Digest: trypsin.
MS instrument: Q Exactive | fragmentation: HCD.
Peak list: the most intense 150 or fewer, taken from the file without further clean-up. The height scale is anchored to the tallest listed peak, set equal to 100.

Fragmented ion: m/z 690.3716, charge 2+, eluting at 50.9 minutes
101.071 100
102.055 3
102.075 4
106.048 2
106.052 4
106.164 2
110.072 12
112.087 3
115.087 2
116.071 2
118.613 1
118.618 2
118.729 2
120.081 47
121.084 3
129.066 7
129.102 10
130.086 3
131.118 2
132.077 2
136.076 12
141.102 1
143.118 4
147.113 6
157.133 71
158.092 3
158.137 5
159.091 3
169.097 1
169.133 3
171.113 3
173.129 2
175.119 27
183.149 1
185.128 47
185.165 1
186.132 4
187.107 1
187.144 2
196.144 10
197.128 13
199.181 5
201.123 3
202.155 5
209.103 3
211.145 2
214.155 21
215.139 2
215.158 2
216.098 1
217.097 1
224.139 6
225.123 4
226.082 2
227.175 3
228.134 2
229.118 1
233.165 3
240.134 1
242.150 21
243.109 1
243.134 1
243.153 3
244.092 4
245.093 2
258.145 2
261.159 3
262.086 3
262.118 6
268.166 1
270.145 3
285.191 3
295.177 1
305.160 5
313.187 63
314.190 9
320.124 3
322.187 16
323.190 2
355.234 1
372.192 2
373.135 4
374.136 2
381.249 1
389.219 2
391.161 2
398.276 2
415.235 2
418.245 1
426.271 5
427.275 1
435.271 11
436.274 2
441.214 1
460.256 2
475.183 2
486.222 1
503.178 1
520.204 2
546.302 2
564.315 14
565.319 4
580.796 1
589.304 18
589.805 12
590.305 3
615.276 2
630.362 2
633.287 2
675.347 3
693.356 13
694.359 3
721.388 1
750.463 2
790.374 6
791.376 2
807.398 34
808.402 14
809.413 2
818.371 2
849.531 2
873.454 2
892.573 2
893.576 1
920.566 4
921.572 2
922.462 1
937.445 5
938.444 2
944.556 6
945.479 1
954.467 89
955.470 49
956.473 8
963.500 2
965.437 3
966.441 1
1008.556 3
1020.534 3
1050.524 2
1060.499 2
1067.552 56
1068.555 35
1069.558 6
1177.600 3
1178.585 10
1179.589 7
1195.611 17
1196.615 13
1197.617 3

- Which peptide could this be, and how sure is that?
  1. ALQIFNEEIFR (0.99)

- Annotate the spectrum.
  101.071 Q immonium | 102.055 E immonium | 102.075 Q immonium+i | 112.087 R-NH3 immonium | 120.081 F immonium | 121.084 F immonium+i | 157.133 a2 | 158.092 y1-NH3 | 158.137 a2+i | 175.119 y1 | 185.128 b2 | 186.132 b2+i | 214.155 internal LQ-CO | 215.139 internal EI-CO | 215.158 internal LQ-CO+i | 216.098 internal NE-CO | 225.123 internal EI-H2O | 226.082 internal NE-H2O | 233.165 internal IF-CO | 242.150 internal LQ | 243.134 internal EI | 243.153 internal LQ+i | 244.092 internal NE | 261.159 internal IF | 262.118 internal FN | 285.191 a3 | 295.177 b3-H2O | 305.160 y2-NH3 | 313.187 b3 | 314.190 b3+i | 322.187 y2 | 323.190 y2+i | 355.234 internal LQI | 373.135 internal NEE | 374.136 internal NEE+i | 389.219 internal QIF | 391.161 internal FNE | 398.276 a4 | 418.245 y3-NH3 | 426.271 b4 | 427.275 b4+i | 435.271 y3 | 436.274 y3+i | 486.222 internal NEEI | 520.204 internal FNEE | 546.302 y4-H2O | 564.315 y4 | 565.319 y4+i | 589.304 y9-H2O²⁺ | 589.805 y9-H2O²⁺+i | 590.305 y9-H2O²⁺+2i | 675.347 y5-H2O | 693.356 y5 | 694.359 y5+i | 790.374 y6-NH3 | 791.376 y6-NH3+i | 807.398 y6 | 808.402 y6+i | 937.445 y7-NH3 | 938.444 y7-NH3+i | 954.467 y7 | 955.470 y7+i | 956.473 y7+2i | 1050.524 y8-NH3 | 1067.552 y8 | 1068.555 y8+i | 1069.558 y8+2i | 1177.600 y9-H2O | 1178.585 y9-NH3 | 1179.589 y9-NH3+i | 1195.611 y9 | 1196.615 y9+i | 1197.617 y9+2i

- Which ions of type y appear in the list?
  y1, y2, y3, y4, y5, y6, y7, y8 and y9.

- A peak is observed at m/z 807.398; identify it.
  m/z 807.398 = y6; the last 6 residues (NEEIFR), charge 1+.